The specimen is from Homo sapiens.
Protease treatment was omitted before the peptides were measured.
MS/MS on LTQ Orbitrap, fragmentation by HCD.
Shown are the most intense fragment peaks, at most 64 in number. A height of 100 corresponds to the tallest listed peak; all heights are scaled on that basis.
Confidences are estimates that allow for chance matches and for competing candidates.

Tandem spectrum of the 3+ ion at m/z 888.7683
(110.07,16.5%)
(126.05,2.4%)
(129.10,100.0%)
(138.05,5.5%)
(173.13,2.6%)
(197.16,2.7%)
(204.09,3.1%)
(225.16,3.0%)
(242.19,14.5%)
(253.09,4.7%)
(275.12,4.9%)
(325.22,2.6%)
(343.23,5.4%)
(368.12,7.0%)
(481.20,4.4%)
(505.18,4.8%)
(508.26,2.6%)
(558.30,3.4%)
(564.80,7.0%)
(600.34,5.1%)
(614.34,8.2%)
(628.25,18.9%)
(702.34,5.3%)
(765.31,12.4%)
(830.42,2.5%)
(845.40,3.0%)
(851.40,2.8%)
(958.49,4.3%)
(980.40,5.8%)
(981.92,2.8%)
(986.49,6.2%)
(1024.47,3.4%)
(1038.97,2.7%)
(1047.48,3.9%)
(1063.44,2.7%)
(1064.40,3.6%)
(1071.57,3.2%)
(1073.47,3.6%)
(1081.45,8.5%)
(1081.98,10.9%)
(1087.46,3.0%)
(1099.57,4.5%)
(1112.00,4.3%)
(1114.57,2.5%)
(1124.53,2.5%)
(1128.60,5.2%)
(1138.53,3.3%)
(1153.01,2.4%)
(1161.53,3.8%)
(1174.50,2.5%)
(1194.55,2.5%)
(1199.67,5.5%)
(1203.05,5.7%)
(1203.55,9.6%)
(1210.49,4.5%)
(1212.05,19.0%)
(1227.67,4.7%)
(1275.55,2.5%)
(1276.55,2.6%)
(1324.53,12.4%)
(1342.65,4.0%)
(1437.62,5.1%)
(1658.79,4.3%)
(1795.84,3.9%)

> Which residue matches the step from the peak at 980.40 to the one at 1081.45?
The spacing of 101.05 matches threonine (T), whose residue mass is 101.05.

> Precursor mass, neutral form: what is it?
2663.283 Da. Working: subtract the proton mass 1.00728 from the m/z, then multiply by 3.

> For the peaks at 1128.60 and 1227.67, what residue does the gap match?
Subtraction gives 99.07, which matches the residue mass of valine (V) (99.07).

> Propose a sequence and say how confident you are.
IKTVETRDGQVINETSQHHDDLE
Conf.: confident, 99%
Could also be: none

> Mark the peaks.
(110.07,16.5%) Imm-H
(126.05,2.4%) none
(129.10,100.0%) none
(138.05,5.5%) none
(173.13,2.6%) none
(197.16,2.7%) none
(204.09,3.1%) none
(225.16,3.0%) b2-NH3
(242.19,14.5%) b2
(253.09,4.7%) int(HD)
(275.12,4.9%) int(HH)
(325.22,2.6%) b3-H2O
(343.23,5.4%) b3
(368.12,7.0%) int(HDD)
(481.20,4.4%) int(HDDL)
(505.18,4.8%) int(HHDD)
(508.26,2.6%) none
(558.30,3.4%) none
(564.80,7.0%) b10^2+
(600.34,5.1%) none
(614.34,8.2%) b11^2+
(628.25,18.9%) y5
(702.34,5.3%) none
(765.31,12.4%) y6
(830.42,2.5%) none
(845.40,3.0%) none
(851.40,2.8%) none
(958.49,4.3%) none
(980.40,5.8%) y8
(981.92,2.8%) none
(986.49,6.2%) none
(1024.47,3.4%) none
(1038.97,2.7%) y18-NH3^2+
(1047.48,3.9%) y18^2+
(1063.44,2.7%) y9-H2O
(1064.40,3.6%) none
(1071.57,3.2%) none
(1073.47,3.6%) none
(1081.45,8.5%) y9
(1081.98,10.9%) none
(1087.46,3.0%) none
(1099.57,4.5%) none
(1112.00,4.3%) y19^2+
(1114.57,2.5%) none
(1124.53,2.5%) none
(1128.60,5.2%) b10
(1138.53,3.3%) none
(1153.01,2.4%) y20-NH3^2+
(1161.53,3.8%) y20^2+
(1174.50,2.5%) none
(1194.55,2.5%) none
(1199.67,5.5%) a11
(1203.05,5.7%) y21-H2O^2+
(1203.55,9.6%) y21-NH3^2+
(1210.49,4.5%) y10
(1212.05,19.0%) y21^2+
(1227.67,4.7%) b11
(1275.55,2.5%) none
(1276.55,2.6%) none
(1324.53,12.4%) y11
(1342.65,4.0%) none
(1437.62,5.1%) y12
(1658.79,4.3%) none
(1795.84,3.9%) none

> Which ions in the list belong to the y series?
y5, y6, y8, y9, y10, y11, y12, y18, y19, y20 and y21.